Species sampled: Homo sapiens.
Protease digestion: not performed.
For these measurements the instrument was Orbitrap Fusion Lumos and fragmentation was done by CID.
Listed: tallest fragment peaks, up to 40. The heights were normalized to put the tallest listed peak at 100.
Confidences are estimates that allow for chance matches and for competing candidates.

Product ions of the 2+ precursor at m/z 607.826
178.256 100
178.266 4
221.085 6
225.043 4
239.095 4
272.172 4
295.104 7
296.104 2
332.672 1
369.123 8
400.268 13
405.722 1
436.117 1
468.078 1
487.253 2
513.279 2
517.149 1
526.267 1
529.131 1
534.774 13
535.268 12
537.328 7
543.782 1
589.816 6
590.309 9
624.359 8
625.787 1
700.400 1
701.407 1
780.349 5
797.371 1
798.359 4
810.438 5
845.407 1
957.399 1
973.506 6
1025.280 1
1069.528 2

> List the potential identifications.
* QLYWSHPRK (prob. 0.99)

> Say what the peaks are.
400.268: y3, 405.722: y6 2+, 487.253: y7 2+, 534.774: b8 2+, 537.328: y4, 624.359: y5, 797.371: b6-H2O, 798.359: b6-NH3, 810.438: y6, 973.506: y7

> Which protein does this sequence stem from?
Small ribosomal subunit protein uS14 (RPS29, P62273), residues 5 to 13.

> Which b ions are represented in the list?
b8.